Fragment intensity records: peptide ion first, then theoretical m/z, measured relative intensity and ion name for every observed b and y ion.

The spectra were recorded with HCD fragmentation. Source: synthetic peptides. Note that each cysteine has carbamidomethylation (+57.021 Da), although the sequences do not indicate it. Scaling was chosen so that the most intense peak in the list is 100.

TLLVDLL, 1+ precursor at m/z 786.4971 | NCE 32
ion 655.403: 3 [b6]
ion 542.318: 14 [b5]
ion 459.281: 2 [y4]
ion 427.292: 7 [b4]
ion 360.213: 2 [y3]
ion 328.223: 67 [b3]
ion 245.186: 12 [y2]
ion 215.139: 100 [b2]
ion 132.102: 1 [y1]

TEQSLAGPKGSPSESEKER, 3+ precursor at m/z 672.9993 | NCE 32
ion 1458.718: 1 [y14]
ion 1387.681: 3 [y13]
ion 1330.660: 3 [y12]
ion 1233.607: 3 [y11]
ion 1105.512: 23 [y10]
ion 1056.532: 7 [b11]
ion 1048.491: 6 [y9]
ion 969.500: 1 [b10]
ion 961.458: 30 [y8]
ion 958.471: 12 [y18^2+]
ion 893.950: 97 [y17^2+]
ion 864.406: 11 [y7]
ion 829.921: 100 [y16^2+]
ion 786.405: 41 [y15^2+]
ion 777.374: 10 [y6]
ion 729.863: 96 [y14^2+]
ion 694.344: 65 [y13^2+]
ion 687.331: 1 [b7]
ion 685.333: 6 [b14^2+]
ion 665.833: 22 [y12^2+]
ion 648.331: 20 [y5]
ion 630.309: 3 [b6]
ion 617.307: 5 [y11^2+]
ion 561.299: 6 [y4]
ion 559.272: 3 [b5]
ion 553.260: 3 [y10^2+]
ion 528.770: 1 [b11^2+]
ion 524.749: 2 [y9^2+]
ion 481.233: 21 [y8^2+]
ion 446.188: 9 [b4]
ion 432.707: 1 [y7^2+]
ion 432.257: 10 [y3]
ion 389.190: 2 [y6^2+]
ion 359.156: 14 [b3]
ion 324.669: 5 [y5^2+]
ion 304.162: 3 [y2]
ion 231.098: 52 [b2]
ion 175.119: 11 [y1]

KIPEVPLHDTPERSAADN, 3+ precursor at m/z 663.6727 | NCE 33
ion 1422.661: 17 [y13]
ion 1212.524: 17 [y11]
ion 1075.465: 39 [y10]
ion 960.438: 39 [y9]
ion 874.416: 94 [y16^2+]
ion 859.390: 44 [y8]
ion 825.890: 6 [y15^2+]
ion 761.368: 39 [y14^2+]
ion 711.834: 100 [y13^2+]
ion 633.295: 11 [y6]
ion 606.766: 61 [y11^2+]
ion 248.088: 11 [y2]
ion 242.186: 50 [b2]
ion 133.061: 28 [y1]

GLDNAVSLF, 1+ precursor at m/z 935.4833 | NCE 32
ion 657.320: 13 [b7]
ion 570.288: 30 [b6]
ion 471.220: 100 [b5]
ion 400.183: 24 [b4]
ion 286.140: 23 [b3]
ion 279.170: 17 [y2]
ion 171.113: 17 [b2]